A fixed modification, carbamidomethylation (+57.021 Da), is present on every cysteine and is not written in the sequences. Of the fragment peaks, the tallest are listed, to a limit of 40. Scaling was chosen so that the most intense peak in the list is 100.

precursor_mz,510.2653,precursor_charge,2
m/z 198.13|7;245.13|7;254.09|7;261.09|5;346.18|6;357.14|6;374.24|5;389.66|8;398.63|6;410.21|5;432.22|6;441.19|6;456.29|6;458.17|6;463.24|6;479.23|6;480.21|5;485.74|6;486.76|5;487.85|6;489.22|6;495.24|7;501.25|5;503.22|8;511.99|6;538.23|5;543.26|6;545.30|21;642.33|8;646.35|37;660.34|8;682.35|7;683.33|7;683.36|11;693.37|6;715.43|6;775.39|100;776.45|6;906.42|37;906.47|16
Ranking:
* LMETLQER: 99%
Molecular formula: C42H74N12O15S; Calculated monoisotopic mass: 1018.5117 Da; Bond coverage: 5 of 7; Protein match: VWA domain-containing protein (CCNA_02155, A0A0H3C952); Location: 110-117
Peak assignments:
m/z 198.13|7 ?;245.13|7 b2;254.09|7 ?;261.09|5 internal ME;346.18|6 a3;357.14|6 ?;374.24|5 ?;389.66|8 ?;398.63|6 ?;410.21|5 ?;432.22|6 y3;441.19|6 ?;456.29|6 ?;458.17|6 ?;463.24|6 ?;479.23|6 ?;480.21|5 ?;485.74|6 ?;486.76|5 ?;487.85|6 ?;489.22|6 ?;495.24|7 ?;501.25|5 ?;503.22|8 ?;511.99|6 ?;538.23|5 ?;543.26|6 ?;545.30|21 y4;642.33|8 ?;646.35|37 y5;660.34|8 ?;682.35|7 ?;683.33|7 ?;683.36|11 ?;693.37|6 ?;715.43|6 ?;775.39|100 y6;776.45|6 ?;906.42|37 y7;906.47|16 ?

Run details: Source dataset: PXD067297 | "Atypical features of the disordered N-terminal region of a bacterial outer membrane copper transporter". The sample was prepared from Caulobacter vibrioides NA1000. Proteins were subjected to digestion with trypsin. Recorded on timsTOF Pro.